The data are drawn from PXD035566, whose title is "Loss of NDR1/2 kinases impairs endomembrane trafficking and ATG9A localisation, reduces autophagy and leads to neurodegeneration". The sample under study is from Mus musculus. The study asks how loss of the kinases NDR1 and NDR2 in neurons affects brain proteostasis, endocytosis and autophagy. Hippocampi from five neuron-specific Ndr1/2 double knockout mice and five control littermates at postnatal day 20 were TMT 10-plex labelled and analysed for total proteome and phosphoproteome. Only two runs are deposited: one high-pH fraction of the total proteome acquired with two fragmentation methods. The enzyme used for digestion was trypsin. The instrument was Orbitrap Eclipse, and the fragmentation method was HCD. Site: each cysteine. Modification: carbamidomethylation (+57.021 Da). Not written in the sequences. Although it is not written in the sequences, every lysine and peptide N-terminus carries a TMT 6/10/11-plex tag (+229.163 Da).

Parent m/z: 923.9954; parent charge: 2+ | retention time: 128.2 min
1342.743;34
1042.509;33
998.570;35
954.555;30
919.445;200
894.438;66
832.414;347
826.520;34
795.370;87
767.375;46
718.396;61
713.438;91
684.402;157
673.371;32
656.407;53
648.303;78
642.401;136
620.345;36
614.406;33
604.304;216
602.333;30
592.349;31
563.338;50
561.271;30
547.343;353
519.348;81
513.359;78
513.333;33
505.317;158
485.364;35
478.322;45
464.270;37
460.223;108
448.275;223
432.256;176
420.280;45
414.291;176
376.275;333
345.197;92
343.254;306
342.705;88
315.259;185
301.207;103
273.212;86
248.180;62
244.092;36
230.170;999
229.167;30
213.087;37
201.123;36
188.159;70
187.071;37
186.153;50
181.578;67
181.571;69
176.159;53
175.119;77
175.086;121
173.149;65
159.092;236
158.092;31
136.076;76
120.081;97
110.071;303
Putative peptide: DDTSFVFTLTDK
Est. probability: 90%
Could also be: none found
Molecular formula: C78[13C]8H133N15[15N]2O27 | Theoretical neutral mass: 1845.9766 Da | Bonds covered: 8 of 11 | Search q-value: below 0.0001 | Protein: MAP kinase-activating death domain protein (Madd, Q80U28) | Neutral mass: 1845.976 Da | Order taken from the database: F7-L9, T10-D11
Fragment matches: 120.081 [imm F], 230.170 [intact tag], 345.197 [b1], 376.275 [y1], 460.223 [b2], 561.271 [b3], 592.349 [y3], 648.303 [b4], 767.375 [a5], 795.370 [b5], 894.438 [b6]